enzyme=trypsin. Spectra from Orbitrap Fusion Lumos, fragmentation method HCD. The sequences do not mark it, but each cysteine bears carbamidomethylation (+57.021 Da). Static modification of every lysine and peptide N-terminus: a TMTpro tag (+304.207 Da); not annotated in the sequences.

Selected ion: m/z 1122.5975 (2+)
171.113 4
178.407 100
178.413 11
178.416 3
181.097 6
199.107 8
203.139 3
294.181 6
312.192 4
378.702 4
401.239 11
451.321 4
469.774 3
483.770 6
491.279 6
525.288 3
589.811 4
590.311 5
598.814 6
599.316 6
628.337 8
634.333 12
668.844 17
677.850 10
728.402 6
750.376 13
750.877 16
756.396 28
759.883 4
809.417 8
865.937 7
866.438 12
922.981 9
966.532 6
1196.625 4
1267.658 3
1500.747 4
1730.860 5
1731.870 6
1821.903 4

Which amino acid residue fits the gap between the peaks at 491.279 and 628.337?
Spacing 137.058 -> histidine (H), residue mass 137.059.

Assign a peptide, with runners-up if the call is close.
ADHQPLTEASYVNLPTIA
Posterior probability: 99%
Close rivals: none

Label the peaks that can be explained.
203.139 y2; 294.181 internal PLT-H2O; 312.192 internal PLT; 401.239 y4; 491.279 b2; 628.337 b3; 634.333 b9^2; 668.844 b10-H2O^2; 677.850 b10^2; 728.402 a4; 750.376 b11-H2O^2; 750.877 b11-H2O^2 isotope; 756.396 b4; 865.937 b13^2; 866.438 b13^2 isotope; 966.532 b6; 1196.625 b8; 1267.658 b9; 1730.860 b13; 1731.870 b13 isotope

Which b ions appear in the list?
b2, b3, b4, b6, b8, b9, b10 and b13.

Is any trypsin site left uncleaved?
None were missed.

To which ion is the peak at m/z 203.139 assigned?
That's y2 at m/z 203.139, in other words the last 2 residues (IA), charge 1+.

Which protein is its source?
Small ribosomal subunit protein uS2B (RPSA2, A0A8I5KQE6), residues 129 to 146; it is shared, with other genes numbering 1.